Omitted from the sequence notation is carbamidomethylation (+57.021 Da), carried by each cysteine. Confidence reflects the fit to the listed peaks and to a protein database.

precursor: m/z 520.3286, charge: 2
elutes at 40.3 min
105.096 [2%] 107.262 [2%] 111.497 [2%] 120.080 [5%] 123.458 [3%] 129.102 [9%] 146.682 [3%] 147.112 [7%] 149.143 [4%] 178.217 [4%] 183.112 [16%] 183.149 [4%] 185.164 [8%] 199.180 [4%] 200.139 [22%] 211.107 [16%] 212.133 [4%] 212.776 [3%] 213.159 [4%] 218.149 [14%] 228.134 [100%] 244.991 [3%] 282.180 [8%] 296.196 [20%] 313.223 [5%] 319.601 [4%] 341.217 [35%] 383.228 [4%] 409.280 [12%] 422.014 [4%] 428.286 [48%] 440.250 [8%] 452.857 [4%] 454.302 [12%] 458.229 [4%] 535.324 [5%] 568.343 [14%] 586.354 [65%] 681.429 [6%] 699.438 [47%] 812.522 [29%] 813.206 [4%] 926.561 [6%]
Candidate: LNLLGTPLAK (prob. 0.99)
Mass error: -1.0 ppm; Intensity explained: 76%; Cleavages seen: 7 of 9; From protein: Trigger factor, N-terminal domain protein (Fjoh_1701, A5FJ86); Protein's organism: Flavobacterium johnsoniae; Neutral mass: 1038.643 Da
Fragment assignments: y1 = 147.112, y2 = 218.149, y4 = 428.286, y6 = 586.354, y7 = 699.438, y8 = 812.522, y9 = 926.561, b2 = 228.134, b3 = 341.217, b4 = 454.302, y1-H2O = 129.102, y6-H2O = 568.343, y7-H2O = 681.429, b2-NH3 = 211.107, a2 = 200.139, a3 = 313.223, int(PLA) = 282.180, int(TPLA) = 383.228

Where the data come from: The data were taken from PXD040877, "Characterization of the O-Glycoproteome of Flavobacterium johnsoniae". Sample species: Flavobacterium johnsoniae UW101. The sample: strain: UW101; extract: SDS-PAGE gel bands, trypsin digest. Proteolytic enzyme: trypsin. Run on Orbitrap Fusion Lumos.